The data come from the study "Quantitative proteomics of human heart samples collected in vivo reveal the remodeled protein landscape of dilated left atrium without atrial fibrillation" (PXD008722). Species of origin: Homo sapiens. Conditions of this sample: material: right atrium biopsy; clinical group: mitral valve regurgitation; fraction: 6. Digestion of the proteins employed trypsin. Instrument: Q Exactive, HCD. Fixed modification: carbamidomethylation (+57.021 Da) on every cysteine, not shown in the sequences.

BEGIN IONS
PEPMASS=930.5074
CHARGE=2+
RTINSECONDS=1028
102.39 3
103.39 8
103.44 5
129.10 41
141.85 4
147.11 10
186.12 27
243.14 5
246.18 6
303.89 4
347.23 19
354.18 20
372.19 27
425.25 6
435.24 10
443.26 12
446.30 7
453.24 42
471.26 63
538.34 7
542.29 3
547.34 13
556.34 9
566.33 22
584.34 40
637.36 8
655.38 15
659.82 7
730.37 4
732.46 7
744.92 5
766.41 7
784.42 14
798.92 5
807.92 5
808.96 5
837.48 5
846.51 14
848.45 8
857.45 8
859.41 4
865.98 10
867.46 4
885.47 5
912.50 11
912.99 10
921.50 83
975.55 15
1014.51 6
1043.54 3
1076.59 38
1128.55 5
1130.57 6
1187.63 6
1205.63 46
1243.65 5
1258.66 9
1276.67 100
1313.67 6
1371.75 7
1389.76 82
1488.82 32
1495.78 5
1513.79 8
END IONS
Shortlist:
  EGGKVIAETENGKTVTVK (confidence 0.99)
Mods: none | Chemical formula: C79H138N22O29 | Monoisotopic mass: 1859.0000 Da | Precursor error: +0.1 ppm | Intensity explained: 90% | Protein: Myosin-6 (MYH6, P13533) | Position in protein: 55-72 | Measured neutral mass: 1859.000 Da | Residues the ladder does not order: G12-K13
Fragment assignments:
1276.67 y12
921.50 parent-H2O++
1389.76 y13
471.26 b5
1205.63 y11
453.24 b5-H2O
129.10 y1-H2O
584.34 b6
1076.59 y10
1488.82 y14
372.19 b4
186.12 GK internal
566.33 b6-H2O
354.18 b4-H2O
347.23 y3
655.38 b7
975.55 y9
846.51 y8
784.42 b8
547.34 y5
443.26 a5
147.11 y1
865.98 y17++
556.34 a6
1258.66 y12-H2O
848.45 b17-H2O++
857.45 b17++
637.36 b7-H2O
1513.79 b15
732.46 y7
1371.75 y13-H2O
766.41 b8-H2O
446.30 y4
246.18 y2
1313.67 b13
1014.51 b10
1187.63 y11-H2O
744.92 y14++
798.92 b16-H2O++
837.48 y16++
1128.55 b11
885.47 b9
807.92 b16++
243.14 GGK internal
808.96 y15++
1495.78 b15-H2O
867.46 b9-H2O